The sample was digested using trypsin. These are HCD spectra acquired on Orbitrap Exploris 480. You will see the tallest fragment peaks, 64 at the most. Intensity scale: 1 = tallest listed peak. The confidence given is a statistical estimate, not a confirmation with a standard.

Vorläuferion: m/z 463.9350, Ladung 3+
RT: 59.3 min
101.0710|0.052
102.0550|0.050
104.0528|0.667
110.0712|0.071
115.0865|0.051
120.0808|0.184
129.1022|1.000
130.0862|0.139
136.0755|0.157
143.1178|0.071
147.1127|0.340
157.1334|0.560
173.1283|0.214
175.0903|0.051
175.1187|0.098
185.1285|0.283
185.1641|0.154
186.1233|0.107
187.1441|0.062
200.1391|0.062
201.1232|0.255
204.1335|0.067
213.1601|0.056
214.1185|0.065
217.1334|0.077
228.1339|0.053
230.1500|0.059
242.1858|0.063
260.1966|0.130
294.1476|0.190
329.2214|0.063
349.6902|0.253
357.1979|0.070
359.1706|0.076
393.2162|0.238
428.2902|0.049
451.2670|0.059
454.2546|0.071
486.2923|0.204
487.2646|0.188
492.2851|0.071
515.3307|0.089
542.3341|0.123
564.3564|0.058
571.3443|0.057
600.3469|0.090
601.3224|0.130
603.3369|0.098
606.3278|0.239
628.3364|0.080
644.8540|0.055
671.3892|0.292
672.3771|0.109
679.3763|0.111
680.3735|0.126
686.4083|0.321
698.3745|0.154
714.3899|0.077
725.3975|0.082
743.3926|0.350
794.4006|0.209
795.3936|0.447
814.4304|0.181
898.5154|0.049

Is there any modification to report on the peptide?
Yes, it is modified: oxidation on M12.

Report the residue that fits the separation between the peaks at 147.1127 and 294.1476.
For a gap of 147.0349, the match is methionine (M) with oxidation, with residue mass 147.0354.

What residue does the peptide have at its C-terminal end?
Lysine (K).

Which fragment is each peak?
y1+ (147.1127), y2+ (294.1476), y3+ (393.2162), y4+ (492.2851), y5+ (606.3278), y11++ (603.3369), b2+ (185.1285), b7+ (671.3892), b9+ (898.5154), y1-H2O+ (129.1022), y1-NH3+ (130.0862), y2-CH4SO+ (230.1500), a2+ (157.1334), GGI internal (228.1339), PFGG internal (359.1706), imm M (104.0528), imm F (120.0808)

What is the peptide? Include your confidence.
- AIKPFGGINVVM[Oxidation]K | 99%

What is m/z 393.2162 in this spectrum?
At m/z 393.2162 the ion is y3+, which denotes the last 3 residues (VMK), charge 1+.

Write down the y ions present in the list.
y1, y2, y3, y4, y5 and y11.

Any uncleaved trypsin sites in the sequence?
It has none.

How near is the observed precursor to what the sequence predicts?
Compared with the calculated m/z (463.9356), the error amounts to -1.3 ppm.